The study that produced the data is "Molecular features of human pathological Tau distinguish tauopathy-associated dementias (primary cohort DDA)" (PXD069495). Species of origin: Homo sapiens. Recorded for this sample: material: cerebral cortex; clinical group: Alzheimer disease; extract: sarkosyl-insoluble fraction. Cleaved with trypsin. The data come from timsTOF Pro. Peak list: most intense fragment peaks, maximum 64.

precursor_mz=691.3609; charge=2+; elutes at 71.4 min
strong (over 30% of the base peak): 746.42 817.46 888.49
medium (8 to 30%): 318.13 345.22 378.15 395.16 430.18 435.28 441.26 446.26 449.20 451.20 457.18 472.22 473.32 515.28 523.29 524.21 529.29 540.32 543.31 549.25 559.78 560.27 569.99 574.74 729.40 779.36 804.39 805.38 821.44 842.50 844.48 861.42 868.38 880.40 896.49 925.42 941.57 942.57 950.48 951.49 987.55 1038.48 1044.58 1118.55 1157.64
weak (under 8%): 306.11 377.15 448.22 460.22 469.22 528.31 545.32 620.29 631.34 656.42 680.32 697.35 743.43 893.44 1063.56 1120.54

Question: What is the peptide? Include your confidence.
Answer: SSYGVAAPVDFLR
Probability: 0.99
Other possibilities: none close

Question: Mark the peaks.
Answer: y8 at 888.49, y6 at 746.42, y7 at 817.46, y10 at 1044.58, b4 at 395.16, y9 at 987.55, y6-NH3 at 729.40, y3 at 435.28, b4-H2O at 377.15
Likely co-fragmented peptide: TDTLEDLFPTTK, 2+, precursor 690.85. Ions: b3 at 318.13, y4 at 446.26, y7 at 821.44, y8 at 950.48